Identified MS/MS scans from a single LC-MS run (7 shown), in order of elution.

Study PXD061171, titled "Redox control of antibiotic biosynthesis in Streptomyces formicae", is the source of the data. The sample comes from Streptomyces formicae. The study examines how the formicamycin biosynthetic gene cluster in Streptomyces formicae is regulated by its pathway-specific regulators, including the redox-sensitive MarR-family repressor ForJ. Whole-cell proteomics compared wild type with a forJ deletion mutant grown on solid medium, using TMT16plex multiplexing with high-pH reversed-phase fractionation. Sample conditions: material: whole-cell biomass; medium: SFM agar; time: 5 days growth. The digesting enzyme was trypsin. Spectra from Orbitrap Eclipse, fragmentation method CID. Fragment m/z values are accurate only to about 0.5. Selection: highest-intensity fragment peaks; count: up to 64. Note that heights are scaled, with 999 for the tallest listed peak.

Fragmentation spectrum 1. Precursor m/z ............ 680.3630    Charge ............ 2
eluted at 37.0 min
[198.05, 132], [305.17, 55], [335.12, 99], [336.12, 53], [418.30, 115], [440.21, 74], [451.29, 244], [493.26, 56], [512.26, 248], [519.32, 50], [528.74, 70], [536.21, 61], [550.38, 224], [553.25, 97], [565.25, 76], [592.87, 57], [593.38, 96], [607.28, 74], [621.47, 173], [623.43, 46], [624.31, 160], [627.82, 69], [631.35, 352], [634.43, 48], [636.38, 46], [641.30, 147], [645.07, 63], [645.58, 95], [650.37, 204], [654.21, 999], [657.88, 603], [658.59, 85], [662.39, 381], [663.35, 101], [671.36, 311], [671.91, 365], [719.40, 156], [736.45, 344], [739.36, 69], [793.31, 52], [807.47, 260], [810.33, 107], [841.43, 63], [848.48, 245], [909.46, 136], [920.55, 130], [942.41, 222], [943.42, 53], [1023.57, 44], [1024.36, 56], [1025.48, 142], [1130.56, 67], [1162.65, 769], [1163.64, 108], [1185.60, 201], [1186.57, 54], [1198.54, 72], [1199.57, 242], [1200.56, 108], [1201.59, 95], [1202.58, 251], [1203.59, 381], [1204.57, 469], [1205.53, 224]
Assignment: (tmtpro)-LTAEEHAER
Match probability: 0.99
Alternatives: none in contention
PTMs: a TMTpro tag on the N-terminus
Precursor error: -0.0 ppm
Matched peaks: 512.26 [y(4)]; 641.30 [y(5) +E]; 841.43 [y(7) +AE]; 942.41 [y(8) +T]; 418.30 [b(1) +(tmtpro)-L]; 519.32 [b(2) +T]; 719.40 [b(4) +AE]; 848.48 [b(5) +E]; 493.26 [b(6)++ +H]; 528.74 [b(7)++ +A]; 1185.60 [b(8) +E]; 593.38 [b(8)++]; 623.43 [y(5)-H2O]; 624.31 [y(5)-NH3]; 671.36 [prec-H2O++]; 943.42 [y(8) isotope]; 1186.57 [b(8) isotope]

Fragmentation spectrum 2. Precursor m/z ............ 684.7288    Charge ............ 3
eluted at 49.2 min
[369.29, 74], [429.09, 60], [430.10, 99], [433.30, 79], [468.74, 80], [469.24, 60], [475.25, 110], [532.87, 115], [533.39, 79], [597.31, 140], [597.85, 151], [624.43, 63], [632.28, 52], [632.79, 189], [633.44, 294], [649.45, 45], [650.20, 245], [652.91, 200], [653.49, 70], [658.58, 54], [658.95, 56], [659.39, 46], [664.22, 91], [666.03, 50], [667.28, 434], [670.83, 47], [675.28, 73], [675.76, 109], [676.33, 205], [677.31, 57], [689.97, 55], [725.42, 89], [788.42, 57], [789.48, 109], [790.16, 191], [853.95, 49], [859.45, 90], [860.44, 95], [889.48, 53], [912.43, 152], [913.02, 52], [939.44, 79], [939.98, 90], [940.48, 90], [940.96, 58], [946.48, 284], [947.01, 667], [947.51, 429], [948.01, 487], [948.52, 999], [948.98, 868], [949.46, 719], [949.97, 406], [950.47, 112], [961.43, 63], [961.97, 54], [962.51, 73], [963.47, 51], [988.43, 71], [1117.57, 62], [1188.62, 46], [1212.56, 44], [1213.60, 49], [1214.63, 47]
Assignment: (tmtpro)-K(tmtpro)QAQEAIAEQATR
Match probability: 0.90
Alternatives: none in contention
PTMs: a TMTpro tag on the N-terminus and a TMTpro tag on K1
Precursor error: +1.2 ppm
Matched peaks: 475.25 [y(4)]; 675.28 [y(6) +AE]; 788.42 [y(7) +I]; 859.45 [y(8) +A]; 430.10 [y(8)++]; 988.43 [y(9) +E]; 658.58 [y(12)++ +QAQ]; 369.29 [b(1)++ +(tmtpro)-K(tmtpro)]; 433.30 [b(2)++ +Q]; 468.74 [b(3)++ +A]; 532.87 [b(4)++ +Q]; 597.85 [b(5)++ +E]; 632.79 [b(6)++ +A]; 725.42 [b(8)++ +IA]; 789.48 [b(9)++ +E]; 939.98 [b(12)++ +QAT]

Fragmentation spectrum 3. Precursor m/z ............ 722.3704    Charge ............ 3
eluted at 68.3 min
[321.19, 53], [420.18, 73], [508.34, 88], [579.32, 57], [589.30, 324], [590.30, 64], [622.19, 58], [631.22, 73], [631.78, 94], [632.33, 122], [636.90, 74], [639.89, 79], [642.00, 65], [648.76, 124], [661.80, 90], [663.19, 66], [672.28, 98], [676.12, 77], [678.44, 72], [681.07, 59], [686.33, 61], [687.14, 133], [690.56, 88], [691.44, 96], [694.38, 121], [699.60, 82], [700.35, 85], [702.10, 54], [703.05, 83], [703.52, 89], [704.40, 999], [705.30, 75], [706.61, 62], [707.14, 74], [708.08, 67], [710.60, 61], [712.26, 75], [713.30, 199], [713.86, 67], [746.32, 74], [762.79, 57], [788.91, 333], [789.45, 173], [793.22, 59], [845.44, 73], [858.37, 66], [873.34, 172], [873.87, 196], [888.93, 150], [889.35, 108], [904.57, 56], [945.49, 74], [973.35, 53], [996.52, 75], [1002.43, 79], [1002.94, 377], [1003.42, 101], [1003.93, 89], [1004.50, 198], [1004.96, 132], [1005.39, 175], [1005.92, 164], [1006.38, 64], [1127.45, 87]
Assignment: (tmtpro)-DALDREQESLDAELTR
Match probability: 0.90
Alternatives: none in contention
PTMs: a TMTpro tag on the N-terminus
Precursor error: -1.8 ppm
Matched peaks: 589.30 [y(5)]; 704.40 [y(6) +D]; 904.57 [y(8) +SL]; 873.87 [y(15)++]; 420.18 [b(1) +(tmtpro)-D]; 1004.50 [b(6)]; 631.78 [b(8)++ +QE]; 788.91 [b(11)++ +SLD]; 888.93 [b(13)++ +AE]; 945.49 [b(14)++ +L]; 686.33 [y(6)-H2O]; 508.34 [y(9)-H2O++]; 858.37 [b(5)-NH3]; 691.44 [a(4)]; 590.30 [y(5) isotope]; 705.30 [y(6) isotope]

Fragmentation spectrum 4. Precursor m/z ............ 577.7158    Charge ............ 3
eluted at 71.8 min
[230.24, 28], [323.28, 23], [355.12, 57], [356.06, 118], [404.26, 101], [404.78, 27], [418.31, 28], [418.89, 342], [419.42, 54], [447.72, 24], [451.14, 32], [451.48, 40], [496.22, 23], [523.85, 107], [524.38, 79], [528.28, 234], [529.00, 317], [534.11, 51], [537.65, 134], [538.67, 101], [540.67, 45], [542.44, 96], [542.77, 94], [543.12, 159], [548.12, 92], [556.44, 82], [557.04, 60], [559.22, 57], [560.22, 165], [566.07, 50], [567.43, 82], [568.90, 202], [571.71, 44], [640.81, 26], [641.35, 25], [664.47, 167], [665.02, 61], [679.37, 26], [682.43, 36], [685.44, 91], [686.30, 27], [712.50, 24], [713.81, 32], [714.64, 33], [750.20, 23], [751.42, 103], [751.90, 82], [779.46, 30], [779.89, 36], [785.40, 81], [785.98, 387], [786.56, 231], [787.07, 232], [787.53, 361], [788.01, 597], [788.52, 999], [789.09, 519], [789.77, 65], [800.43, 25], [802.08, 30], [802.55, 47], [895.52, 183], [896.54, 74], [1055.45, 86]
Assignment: (tmtpro)-VK(tmtpro)PLSFK(tmtpro)
Match probability: 0.90
Alternatives: none in contention
PTMs: a TMTpro tag on the N-terminus, a TMTpro tag on K2 and a TMTpro tag on K7
Precursor error: -1.2 ppm
Matched peaks: 451.48 [y(1) +K(tmtpro)]; 685.44 [y(3) +SF]; 895.52 [y(5) +PL]; 664.47 [y(6)++ +K(tmtpro)]; 404.26 [b(1) +(tmtpro)-V]; 418.89 [b(2)++ +K(tmtpro)]; 523.85 [b(4)++ +PL]; 567.43 [b(5)++ +S]; 640.81 [b(6)++ +F]; 686.30 [y(3) isotope]; 896.54 [y(5) isotope]

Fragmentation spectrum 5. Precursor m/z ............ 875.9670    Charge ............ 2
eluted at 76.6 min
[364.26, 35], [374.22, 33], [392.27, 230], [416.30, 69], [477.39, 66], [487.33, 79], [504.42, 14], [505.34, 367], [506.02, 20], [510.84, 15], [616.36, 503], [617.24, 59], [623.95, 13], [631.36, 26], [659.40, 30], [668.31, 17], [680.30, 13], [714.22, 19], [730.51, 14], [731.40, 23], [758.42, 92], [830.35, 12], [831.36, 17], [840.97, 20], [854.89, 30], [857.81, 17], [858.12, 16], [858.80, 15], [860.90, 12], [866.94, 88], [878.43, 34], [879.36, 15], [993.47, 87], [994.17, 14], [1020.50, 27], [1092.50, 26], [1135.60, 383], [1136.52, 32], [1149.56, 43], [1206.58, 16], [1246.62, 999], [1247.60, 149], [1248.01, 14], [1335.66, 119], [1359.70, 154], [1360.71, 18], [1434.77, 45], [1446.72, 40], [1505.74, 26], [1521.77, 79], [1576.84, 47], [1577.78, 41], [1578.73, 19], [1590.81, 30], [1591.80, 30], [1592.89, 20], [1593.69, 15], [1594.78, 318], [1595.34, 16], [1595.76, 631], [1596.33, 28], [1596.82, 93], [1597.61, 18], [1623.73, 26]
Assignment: (tmtpro)-SLPGVDFDAEVAAR
Match probability: 0.99
Alternatives: none in contention
PTMs: a TMTpro tag on the N-terminus
Precursor error: -1.6 ppm
Matched peaks: 416.30 [y(4)]; 616.36 [y(6) +AE]; 731.40 [y(7) +D]; 878.43 [y(8) +F]; 993.47 [y(9) +D]; 1092.50 [y(10) +V]; 1149.56 [y(11) +G]; 1246.62 [y(12) +P]; 1359.70 [y(13) +L]; 392.27 [b(1) +(tmtpro)-S]; 505.34 [b(2) +L]; 659.40 [b(4) +PG]; 758.42 [b(5) +V]; 1020.50 [b(7) +DF]; 1135.60 [b(8) +D]; 1335.66 [b(10) +AE]; 1434.77 [b(11) +V]; 1505.74 [b(12) +A]; 1576.84 [b(13) +A]; 487.33 [b(2)-H2O]; 364.26 [a(1)]; 477.39 [a(2)]; 631.36 [a(4)]; 866.94 [prec-H2O++]; 617.24 [y(6) isotope]; 879.36 [y(8) isotope]; 1136.52 [b(8) isotope]; 1247.60 [y(12) isotope]; 1360.71 [y(13) isotope]; 1577.78 [b(13) isotope]

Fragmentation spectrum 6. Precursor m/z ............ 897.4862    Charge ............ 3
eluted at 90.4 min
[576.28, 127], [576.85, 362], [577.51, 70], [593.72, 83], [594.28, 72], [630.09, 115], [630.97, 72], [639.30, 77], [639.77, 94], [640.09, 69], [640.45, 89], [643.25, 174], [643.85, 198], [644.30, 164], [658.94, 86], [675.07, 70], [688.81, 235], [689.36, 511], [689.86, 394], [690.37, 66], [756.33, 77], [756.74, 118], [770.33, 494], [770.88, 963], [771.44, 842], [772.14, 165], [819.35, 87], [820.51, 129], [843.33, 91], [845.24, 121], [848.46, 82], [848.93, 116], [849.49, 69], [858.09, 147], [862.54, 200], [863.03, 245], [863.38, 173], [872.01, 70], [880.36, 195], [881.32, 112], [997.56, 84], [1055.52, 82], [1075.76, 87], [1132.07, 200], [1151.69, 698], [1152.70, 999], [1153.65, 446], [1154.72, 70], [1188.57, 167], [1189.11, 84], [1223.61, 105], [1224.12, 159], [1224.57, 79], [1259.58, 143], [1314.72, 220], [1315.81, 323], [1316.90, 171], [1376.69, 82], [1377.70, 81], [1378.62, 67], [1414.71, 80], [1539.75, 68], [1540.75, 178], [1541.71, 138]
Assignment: (tmtpro)-FHALAEGSC(cam)VYPGVQNLLLAAR
Match probability: 0.90
Alternatives: none in contention
PTMs: a TMTpro tag on the N-terminus and carbamidomethylation on C9
Precursor error: +1.2 ppm
Matched peaks: 997.56 [y(9)]; 1151.69 [y(11) +PG]; 576.28 [y(11)++]; 1314.72 [y(12) +Y]; 1376.69 [b(10)]; 688.81 [b(10)++]; 1539.75 [b(11) +Y]; 770.88 [b(11)++]; 819.35 [b(12)++ +P]; 1223.61 [b(20)++]; 1259.58 [b(9)-H2O]; 1377.70 [b(10) isotope]

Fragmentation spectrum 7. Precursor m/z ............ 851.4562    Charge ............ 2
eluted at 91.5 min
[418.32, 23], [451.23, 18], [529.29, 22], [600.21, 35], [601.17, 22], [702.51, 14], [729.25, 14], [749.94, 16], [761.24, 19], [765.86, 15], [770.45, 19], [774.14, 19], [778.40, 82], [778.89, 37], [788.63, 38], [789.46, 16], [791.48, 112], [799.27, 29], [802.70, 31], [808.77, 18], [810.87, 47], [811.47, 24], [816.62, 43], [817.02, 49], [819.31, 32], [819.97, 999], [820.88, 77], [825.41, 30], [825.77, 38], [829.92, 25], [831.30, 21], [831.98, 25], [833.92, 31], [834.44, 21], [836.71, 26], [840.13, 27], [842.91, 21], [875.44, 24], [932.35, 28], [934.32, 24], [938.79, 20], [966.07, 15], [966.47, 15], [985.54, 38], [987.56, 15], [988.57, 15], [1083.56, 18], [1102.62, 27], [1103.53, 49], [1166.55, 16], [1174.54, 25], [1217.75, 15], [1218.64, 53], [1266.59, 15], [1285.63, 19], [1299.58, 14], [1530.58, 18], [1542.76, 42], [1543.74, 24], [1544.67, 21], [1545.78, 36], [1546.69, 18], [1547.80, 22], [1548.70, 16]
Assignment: (tmtpro)-LTELLLDDM(ox)YR
Match probability: 0.90
Alternatives: none in contention
PTMs: a TMTpro tag on the N-terminus and oxidation on M9
Precursor error: -0.1 ppm
Matched peaks: 600.21 [y(4)]; 418.32 [b(1) +(tmtpro)-L]; 1102.62 [b(7)]; 811.47 [y(6)-NH3]